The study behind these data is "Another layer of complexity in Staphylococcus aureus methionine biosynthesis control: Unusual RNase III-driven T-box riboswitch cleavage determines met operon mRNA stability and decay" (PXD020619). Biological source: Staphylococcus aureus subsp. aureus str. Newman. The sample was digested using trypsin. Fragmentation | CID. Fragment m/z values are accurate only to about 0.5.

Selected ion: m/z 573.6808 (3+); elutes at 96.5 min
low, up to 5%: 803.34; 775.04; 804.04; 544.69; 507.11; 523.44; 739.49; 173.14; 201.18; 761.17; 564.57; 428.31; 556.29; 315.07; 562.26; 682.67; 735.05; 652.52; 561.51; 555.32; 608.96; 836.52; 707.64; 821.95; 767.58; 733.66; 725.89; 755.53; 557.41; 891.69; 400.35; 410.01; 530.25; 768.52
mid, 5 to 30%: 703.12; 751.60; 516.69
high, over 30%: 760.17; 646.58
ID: SLNLFVNIR[Label:13C(6)15N(4)]PTTVVK[Label:13C(6)15N(2)]
How sure: 0.99
Other possibilities: none in contention
PTMs: a heavy SILAC label on R9 and a heavy SILAC label on K15; Monoisotopic mass: 1718.0210 Da; Error: -0.2 ppm; Share of listed intensity explained: 71%; Bonds covered: 4 of 14; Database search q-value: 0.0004; Taxon: Staphylococcus aureus; Stretches of unproven order: S1-L2, F5-V6, N7-K15
Identified fragments:
173.14 → a2
201.18 → b2
315.07 → b3
428.31 → b4
507.11 → y13^3+
523.44 → y9^2+
646.58 → y11^2+
703.12 → y12^2+
760.17 → y13^2+